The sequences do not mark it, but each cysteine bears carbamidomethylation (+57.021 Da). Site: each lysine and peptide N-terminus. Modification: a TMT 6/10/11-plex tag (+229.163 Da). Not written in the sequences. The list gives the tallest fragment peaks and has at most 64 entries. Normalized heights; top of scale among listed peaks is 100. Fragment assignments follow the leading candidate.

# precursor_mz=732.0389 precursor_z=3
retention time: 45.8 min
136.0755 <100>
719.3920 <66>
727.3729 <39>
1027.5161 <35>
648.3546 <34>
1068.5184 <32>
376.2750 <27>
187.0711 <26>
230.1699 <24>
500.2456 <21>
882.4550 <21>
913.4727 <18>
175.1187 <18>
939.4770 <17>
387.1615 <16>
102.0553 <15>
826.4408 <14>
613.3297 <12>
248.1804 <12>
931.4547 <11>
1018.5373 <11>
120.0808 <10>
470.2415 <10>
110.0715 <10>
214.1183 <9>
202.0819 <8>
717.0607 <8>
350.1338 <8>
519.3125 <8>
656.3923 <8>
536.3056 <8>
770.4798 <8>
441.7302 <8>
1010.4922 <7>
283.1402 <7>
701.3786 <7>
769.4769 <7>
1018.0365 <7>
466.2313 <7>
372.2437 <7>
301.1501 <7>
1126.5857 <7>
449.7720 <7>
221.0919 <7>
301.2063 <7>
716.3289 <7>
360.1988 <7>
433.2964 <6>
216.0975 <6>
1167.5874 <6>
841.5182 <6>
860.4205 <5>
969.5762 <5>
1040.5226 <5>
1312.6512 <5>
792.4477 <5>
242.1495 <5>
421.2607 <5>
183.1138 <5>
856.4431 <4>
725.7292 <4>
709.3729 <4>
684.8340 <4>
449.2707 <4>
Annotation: y(1) (175.12) | y(3) (387.16) | y(4) (500.25) | y(5) (613.33) | y(6) (727.37) | y(7) (826.44) | y(8) (913.47) | y(9) (1027.52) | y(10) (1126.59) | y(12) (1312.65) | b(1) (301.21) | b(2) (372.24) | b(3) (519.31) | b(4) (648.35) | b(5) (719.39) | b(6) (882.46) | b(7) (939.48) | b(8) (1068.52) | b(9) (1167.59) | y(9)-17 (1010.49) | b(5)-18 (701.38) | a(8) (1040.52) | GE internal (187.07) | NS internal (202.08) | VN internal (214.12) | YG internal (221.09) | VNS-18 internal (283.14) | VNS internal (301.15) | YGE internal (350.13) | immonium E (102.06) | immonium F (120.08) | immonium Y (136.08) | tag ion (230.17)
Candidate sequences:
  AAFEAYGEVNSVNLIN[Ammonia-loss]DR (fair, 70%)
Observed mass: 2193.095 Da

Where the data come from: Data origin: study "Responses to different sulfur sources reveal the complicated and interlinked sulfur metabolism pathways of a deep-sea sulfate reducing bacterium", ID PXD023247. In terms of species, the sample is from Oceanidesulfovibrio marinus. The sample: run type: fraction series; strain: CS1; material: cells. Proteins were cut into peptides with trypsin. Spectra were acquired by HCD fragmentation; the instrument was Q Exactive Plus.